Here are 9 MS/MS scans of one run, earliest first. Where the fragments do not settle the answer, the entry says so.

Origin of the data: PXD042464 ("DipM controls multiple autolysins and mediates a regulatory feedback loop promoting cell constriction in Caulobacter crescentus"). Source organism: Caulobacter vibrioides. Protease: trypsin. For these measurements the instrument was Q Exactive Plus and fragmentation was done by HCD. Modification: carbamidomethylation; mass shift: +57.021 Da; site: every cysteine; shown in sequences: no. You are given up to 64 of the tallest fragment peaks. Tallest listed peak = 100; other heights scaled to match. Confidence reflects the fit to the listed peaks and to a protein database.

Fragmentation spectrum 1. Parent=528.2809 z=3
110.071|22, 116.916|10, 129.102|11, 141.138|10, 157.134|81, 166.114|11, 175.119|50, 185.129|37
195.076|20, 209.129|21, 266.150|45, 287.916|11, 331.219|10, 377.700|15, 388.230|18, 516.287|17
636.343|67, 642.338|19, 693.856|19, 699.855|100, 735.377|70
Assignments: no ion series assigned
Plausible peptides: unknown

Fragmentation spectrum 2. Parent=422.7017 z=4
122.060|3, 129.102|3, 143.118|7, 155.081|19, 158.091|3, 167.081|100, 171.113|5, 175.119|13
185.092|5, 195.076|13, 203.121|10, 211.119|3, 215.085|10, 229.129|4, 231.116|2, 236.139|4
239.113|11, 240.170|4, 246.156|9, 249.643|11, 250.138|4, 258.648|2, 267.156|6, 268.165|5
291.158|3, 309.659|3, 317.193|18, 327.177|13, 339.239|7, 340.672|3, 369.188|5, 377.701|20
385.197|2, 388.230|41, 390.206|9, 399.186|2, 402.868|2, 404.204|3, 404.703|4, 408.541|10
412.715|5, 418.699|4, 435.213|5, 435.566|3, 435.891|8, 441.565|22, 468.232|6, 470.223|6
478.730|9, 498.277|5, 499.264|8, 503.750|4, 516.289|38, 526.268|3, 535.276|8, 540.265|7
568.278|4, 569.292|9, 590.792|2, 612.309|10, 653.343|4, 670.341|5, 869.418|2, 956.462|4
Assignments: no ion series assigned
Plausible peptides: unknown

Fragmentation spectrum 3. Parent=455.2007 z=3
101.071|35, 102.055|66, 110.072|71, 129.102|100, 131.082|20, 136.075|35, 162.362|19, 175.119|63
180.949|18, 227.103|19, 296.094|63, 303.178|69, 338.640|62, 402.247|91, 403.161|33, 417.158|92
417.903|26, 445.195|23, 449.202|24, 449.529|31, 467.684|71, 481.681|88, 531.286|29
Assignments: no ion series assigned
Plausible peptides: not identified

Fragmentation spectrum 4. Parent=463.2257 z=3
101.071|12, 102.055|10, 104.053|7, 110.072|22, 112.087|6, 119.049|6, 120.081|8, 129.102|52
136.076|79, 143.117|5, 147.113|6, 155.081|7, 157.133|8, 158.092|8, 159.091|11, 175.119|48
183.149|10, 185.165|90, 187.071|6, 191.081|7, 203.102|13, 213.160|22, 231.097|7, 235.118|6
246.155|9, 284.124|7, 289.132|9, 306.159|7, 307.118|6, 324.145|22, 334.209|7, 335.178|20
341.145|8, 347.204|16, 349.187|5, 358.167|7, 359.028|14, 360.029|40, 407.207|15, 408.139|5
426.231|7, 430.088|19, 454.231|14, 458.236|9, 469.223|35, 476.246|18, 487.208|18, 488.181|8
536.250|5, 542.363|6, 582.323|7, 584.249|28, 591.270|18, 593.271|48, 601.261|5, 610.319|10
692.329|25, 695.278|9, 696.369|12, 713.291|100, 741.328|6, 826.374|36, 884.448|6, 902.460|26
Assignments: no ion series assigned
Plausible peptides: unidentified

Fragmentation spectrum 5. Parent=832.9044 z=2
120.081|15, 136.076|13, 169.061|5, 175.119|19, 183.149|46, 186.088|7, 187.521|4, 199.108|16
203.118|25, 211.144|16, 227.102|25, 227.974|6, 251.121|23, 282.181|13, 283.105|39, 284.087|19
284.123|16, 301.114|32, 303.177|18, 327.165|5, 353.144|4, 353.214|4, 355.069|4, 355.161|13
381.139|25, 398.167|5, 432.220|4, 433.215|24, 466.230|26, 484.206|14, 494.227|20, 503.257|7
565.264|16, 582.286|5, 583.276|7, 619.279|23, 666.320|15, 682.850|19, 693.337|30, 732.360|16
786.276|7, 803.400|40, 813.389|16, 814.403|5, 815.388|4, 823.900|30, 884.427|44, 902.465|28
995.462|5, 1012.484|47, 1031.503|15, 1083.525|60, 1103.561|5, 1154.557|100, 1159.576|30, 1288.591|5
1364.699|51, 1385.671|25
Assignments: no ion series assigned
Plausible peptides: none found

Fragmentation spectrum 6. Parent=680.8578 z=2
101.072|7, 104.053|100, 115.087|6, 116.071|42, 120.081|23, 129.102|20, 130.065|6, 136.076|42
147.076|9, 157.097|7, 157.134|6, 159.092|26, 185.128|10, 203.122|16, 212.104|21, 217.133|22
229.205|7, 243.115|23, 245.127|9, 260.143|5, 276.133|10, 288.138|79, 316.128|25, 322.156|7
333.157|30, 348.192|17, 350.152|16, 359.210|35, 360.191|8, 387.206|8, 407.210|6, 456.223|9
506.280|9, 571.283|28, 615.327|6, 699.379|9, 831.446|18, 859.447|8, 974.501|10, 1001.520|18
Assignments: no ion series assigned
Plausible peptides: unassigned

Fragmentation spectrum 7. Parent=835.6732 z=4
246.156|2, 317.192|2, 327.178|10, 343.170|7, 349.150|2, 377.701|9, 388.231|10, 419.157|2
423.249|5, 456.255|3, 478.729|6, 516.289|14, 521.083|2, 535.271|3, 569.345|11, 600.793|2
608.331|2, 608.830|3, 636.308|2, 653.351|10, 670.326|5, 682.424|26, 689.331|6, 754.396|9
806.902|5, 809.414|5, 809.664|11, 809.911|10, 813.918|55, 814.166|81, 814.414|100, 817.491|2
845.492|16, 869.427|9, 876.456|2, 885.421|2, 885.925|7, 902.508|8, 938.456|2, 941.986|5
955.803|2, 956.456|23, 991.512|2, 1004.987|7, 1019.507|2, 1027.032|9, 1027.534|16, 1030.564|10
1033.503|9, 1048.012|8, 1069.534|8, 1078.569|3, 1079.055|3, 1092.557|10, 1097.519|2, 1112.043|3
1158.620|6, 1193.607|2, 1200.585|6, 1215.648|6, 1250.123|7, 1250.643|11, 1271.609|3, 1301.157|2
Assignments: no ion series assigned
Plausible peptides: unknown

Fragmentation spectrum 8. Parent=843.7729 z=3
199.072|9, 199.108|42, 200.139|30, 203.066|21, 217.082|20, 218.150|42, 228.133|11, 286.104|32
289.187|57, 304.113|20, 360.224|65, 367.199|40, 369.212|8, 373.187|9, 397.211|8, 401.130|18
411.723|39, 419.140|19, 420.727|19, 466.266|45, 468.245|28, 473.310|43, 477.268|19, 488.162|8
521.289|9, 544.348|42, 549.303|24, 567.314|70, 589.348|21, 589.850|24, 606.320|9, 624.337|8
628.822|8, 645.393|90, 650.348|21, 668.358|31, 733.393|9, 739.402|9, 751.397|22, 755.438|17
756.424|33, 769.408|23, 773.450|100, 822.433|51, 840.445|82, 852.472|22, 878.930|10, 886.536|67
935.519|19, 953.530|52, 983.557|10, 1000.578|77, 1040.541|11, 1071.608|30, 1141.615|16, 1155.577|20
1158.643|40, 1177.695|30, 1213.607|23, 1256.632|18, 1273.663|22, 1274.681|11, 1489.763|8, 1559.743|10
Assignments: no ion series assigned
Plausible peptides: no reliable match

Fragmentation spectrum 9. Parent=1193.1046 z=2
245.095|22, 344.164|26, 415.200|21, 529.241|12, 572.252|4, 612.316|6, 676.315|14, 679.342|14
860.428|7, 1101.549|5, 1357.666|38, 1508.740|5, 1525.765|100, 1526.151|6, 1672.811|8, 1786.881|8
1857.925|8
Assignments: no ion series assigned
Plausible peptides: unassigned